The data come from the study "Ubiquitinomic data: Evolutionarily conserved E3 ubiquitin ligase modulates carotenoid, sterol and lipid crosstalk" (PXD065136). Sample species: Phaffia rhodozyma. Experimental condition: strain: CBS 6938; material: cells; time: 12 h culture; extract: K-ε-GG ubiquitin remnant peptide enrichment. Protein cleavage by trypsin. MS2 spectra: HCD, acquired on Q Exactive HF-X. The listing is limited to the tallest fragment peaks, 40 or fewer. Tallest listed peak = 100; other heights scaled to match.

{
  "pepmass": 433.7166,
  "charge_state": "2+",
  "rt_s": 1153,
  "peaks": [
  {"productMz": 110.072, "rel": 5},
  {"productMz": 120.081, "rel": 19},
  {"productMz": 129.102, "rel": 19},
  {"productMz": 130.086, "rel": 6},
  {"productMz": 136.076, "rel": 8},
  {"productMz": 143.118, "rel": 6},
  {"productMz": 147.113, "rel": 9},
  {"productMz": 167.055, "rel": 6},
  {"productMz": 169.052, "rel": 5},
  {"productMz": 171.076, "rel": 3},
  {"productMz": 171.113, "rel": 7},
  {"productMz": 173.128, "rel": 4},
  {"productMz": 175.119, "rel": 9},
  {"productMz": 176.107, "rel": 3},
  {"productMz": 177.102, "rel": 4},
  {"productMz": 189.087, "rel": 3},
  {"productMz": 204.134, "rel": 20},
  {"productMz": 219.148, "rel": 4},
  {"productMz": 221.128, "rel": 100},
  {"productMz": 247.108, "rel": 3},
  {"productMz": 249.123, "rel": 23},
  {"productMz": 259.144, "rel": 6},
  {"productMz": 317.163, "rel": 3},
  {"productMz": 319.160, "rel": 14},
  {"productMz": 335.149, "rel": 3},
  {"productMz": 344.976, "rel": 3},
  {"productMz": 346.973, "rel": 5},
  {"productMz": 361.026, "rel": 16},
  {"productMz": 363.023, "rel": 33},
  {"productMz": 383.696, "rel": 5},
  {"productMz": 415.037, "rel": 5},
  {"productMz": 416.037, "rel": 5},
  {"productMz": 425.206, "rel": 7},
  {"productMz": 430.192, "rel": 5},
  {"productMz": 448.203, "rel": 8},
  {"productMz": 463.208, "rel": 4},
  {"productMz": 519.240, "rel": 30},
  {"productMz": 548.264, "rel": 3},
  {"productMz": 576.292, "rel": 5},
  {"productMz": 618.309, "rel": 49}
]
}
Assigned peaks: 147.113 -> y_1, 204.134 -> y_2, 319.160 -> y_3, 448.203 -> y_4, 519.240 -> y_5, 618.309 -> y_6, 249.123 -> b_2, 129.102 -> y_1-H2O, 130.086 -> y_1-NH3, 430.192 -> y_4-H2O, 221.128 -> a_2, 425.206 -> prec-NH3++, 143.118 -> VA-CO internal, 171.113 -> VA internal, 120.081 -> Imm-F
Assignment: TFVAEDGK
Probability correct: 99%
Next best: -
PTMs: none | Chemical formula: C38H59N9O14 | Monoisotopic mass: 865.4181 Da | Precursor mass error: +0.6 ppm | Matched intensity: 67% | Bonds covered: 6 of 7 | From protein: Catalase (A0A0F7SEQ8) | Protein's organism: Phaffia rhodozyma | Precursor neutral mass: 865.419 Da | Termini: one end was not made by the enzyme